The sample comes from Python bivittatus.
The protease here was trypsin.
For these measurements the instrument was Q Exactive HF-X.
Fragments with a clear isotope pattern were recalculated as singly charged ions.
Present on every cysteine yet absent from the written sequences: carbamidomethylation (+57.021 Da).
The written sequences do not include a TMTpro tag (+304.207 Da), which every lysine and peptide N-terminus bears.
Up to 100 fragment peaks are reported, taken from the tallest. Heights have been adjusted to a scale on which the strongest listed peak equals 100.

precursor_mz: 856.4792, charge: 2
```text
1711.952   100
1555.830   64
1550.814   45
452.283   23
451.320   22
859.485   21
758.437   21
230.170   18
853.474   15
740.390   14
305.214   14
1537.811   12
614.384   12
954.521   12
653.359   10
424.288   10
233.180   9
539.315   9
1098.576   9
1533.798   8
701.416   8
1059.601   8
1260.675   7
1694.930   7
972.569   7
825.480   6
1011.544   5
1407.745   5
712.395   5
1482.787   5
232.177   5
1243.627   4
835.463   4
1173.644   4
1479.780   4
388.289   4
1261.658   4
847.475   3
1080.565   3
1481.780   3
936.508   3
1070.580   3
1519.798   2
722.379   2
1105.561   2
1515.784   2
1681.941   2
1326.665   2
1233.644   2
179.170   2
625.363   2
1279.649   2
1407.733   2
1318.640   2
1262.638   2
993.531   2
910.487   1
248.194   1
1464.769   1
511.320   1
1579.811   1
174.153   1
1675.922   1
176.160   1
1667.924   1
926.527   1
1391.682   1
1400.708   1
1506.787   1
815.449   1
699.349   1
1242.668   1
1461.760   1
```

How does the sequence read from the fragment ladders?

From precursor m/z 856.4792 and charge 2+, the neutral mass comes to 1710.944 Da.

Stepping through the y ions from the C-terminus, beginning from water plus a proton (19.018):
y1 451.320: +432.302 = K(+304.21)
y2 614.384: +163.064 = Y
y3 701.416: +87.032 = S
y4 758.437: +57.021 = G
y5 859.485: +101.048 = T
y6 972.569: +113.084 = L/I
y7 1059.601: +87.032 = S
y8 1173.644: +114.043 = N
y9 1260.675: +87.031 = S
From the last y ion up to MH+: 451.28 = F with the terminal +304.21

b ladder, starting at 1.007 for a proton, read from the N-terminus:
b1 452.283: +451.276 = F with the terminal +304.21
b2 539.315: +87.032 = S
b3 653.359: +114.044 = N
b4 740.390: +87.031 = S
b5 853.474: +113.084 = L/I
b6 954.521: +101.047 = T
b7 1011.544: +57.023 = G
b8 1098.576: +87.032 = S
The last b ion falls 595.36 short of MH+ minus water, which corresponds to a gap that could be K(+304.21) + Y

The spectrum matches FSNSLTGSYK, whose calculated mass is 1710.944 Da. Caveat: nothing in these steps tells L from I.

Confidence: 99%
Fragment ions:
* 451.32 = y1
* 614.38 = y2
* 701.42 = y3
* 758.44 = y4
* 859.49 = y5
* 972.57 = y6
* 1059.60 = y7
* 1173.64 = y8
* 1260.68 = y9
* 452.28 = b1
* 539.32 = b2
* 653.36 = b3
* 740.39 = b4
* 853.47 = b5
* 954.52 = b6
* 1011.54 = b7
* 1098.58 = b8
* 1242.67 = y9-H2O
* 722.38 = b4-H2O
* 835.46 = b5-H2O
* 936.51 = b6-H2O
* 993.53 = b7-H2O
* 1080.57 = b8-H2O
* 1243.63 = b9-H2O
* 424.29 = a1
* 511.32 = a2
* 625.36 = a3
* 712.40 = a4
* 825.48 = a5
* 926.53 = a6
* 1070.58 = a8
* 847.48 = precursor-H2O++
* 1711.95 = precursor
* 305.21 = intact tag